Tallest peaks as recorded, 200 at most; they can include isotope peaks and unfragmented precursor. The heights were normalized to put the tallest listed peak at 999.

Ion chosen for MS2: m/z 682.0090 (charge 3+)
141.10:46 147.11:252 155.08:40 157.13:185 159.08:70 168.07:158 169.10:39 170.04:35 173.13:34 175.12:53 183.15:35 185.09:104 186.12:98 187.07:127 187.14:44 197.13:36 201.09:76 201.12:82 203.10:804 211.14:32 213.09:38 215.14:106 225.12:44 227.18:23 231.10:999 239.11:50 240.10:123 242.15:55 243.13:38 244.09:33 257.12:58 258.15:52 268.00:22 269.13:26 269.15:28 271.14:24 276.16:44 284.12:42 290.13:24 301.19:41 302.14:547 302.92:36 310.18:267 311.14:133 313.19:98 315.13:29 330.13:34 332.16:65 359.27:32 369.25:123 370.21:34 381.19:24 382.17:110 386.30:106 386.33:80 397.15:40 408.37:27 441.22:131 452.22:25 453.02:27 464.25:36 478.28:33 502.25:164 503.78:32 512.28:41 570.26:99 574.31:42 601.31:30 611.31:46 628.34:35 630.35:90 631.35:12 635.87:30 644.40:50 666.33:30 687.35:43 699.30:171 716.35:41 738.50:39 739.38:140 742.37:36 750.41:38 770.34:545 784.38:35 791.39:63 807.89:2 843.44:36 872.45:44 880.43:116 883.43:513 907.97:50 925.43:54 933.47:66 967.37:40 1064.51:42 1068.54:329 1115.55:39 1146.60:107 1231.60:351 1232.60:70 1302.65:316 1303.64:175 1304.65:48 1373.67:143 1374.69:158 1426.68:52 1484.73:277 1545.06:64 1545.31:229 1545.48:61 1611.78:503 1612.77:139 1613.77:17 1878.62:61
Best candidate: TEALQQAAYK[Carbamidomethyl]IAEEMYK [90%]
PTMs: carbamidomethylation on K10; Neutral mass: 2043.005 Da; Order not fixed by the main ion series: T1-E2, L4-Q6
Assigned peaks:
ion	m/z
y1	147.11
y2	310.18
y3	441.22
y4	570.26
y5	699.30
y6	770.34
y7	883.43
y8	1068.54
y9	1231.60
y10	1302.65
y11	1373.67
b2	231.10
b3	302.14
b7	742.37
y13-H2O	1611.78
b2-H2O	213.09
b3-H2O	284.12
a2	203.10
int EA	201.09
int LQ	242.15
int QQ	257.12
int QAA	271.14
int ALQ	313.19
int AEE	330.13
int LQQ	370.21
y9 M+1	1232.60
y11 M+1	1374.69

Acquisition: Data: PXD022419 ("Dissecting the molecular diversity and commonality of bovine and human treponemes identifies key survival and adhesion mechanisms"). The sample: organism: Treponema phagedenis; material: cell pellet. Protein digestion was performed with trypsin. The mass spectrometer was Q Exactive.